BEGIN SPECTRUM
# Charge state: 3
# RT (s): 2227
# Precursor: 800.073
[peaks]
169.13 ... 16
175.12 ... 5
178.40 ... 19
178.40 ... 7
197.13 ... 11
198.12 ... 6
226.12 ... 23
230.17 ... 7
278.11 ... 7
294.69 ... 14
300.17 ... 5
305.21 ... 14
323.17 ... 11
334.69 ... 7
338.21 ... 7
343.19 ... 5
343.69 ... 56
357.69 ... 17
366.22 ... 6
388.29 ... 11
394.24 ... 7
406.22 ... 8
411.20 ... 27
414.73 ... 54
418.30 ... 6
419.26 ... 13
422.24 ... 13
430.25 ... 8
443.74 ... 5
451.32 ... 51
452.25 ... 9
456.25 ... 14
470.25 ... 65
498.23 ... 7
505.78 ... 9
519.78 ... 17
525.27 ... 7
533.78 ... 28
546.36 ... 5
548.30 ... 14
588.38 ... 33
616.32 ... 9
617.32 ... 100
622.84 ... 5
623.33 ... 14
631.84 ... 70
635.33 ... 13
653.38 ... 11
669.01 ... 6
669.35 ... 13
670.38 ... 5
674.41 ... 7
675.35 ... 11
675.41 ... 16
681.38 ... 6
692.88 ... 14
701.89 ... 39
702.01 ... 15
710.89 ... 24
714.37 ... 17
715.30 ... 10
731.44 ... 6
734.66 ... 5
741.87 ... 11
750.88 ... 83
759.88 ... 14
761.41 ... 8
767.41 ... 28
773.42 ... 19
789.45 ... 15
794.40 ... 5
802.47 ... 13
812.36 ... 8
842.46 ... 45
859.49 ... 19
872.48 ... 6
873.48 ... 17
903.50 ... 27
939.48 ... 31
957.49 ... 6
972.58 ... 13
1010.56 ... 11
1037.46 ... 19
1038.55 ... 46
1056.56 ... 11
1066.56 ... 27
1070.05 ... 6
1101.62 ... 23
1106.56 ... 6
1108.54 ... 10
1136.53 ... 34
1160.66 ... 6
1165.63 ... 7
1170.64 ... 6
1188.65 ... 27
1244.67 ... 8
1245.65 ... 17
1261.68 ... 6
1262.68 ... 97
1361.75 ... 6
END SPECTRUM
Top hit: (+304.21)-NES(+79.97)PPQVPVYNNSHK(+304.21) - 99%
Modified residues: a TMTpro tag on the N-terminus, phosphorylation on S3 and a TMTpro tag on K15; Elemental formula: C90[13C]14H163N24[15N]4O34P; Monoisotopic mass: 2397.1975 Da; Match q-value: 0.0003; Residues the ladder does not order: P4-Q6
Peak labels:
| m/z | ion |
|---|---|
| 169.13 | int. VP-CO |
| 197.13 | int. VP |
| 198.12 | int. PQ-CO |
| 226.12 | int. PQ |
| 278.11 | int. YN |
| 294.69 | y2++ |
| 305.21 | whole tag |
| 323.17 | int. PPQ |
| 338.21 | y3++ |
| 419.26 | b1+ |
| 422.24 | int. PPQV |
| 443.74 | y5-NH3++ |
| 451.32 | y1+ |
| 452.25 | y5++ |
| 525.27 | y6-NH3++ |
| 533.78 | y6++ |
| 548.30 | b2+ |
| 588.38 | y2+ |
| 617.32 | b3-H3PO4+ |
| 622.84 | y8-H2O++ |
| 623.33 | y8-NH3++ |
| 631.84 | y8++ |
| 675.41 | y3+ |
| 681.38 | y9++ |
| 714.37 | b4-H3PO4+ |
| 715.30 | b3+ |
| 767.41 | p-H3PO4+++ |
| 789.45 | y4+ |
| 794.40 | p-NH3+++ |
| 842.46 | y12++ |
| 903.50 | y5+ |
| 939.48 | b6-H3PO4+ |
| 1037.46 | b6+ |
| 1038.55 | b7-H3PO4+ |
| 1066.56 | y6+ |
| 1108.54 | a7+ |
| 1136.53 | b7+ |
| 1165.63 | y7+ |
| 1244.67 | y8-H2O+ |
| 1245.65 | y8-NH3+ |
| 1262.68 | y8+ |
| 1361.75 | y9+ |

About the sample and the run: The sample was obtained from Homo sapiens. The sample: extract: phosphopeptide enrichment (Fe-NTA). Proteins were proteolysed with trypsin. Setup: Orbitrap Fusion Lumos, HCD.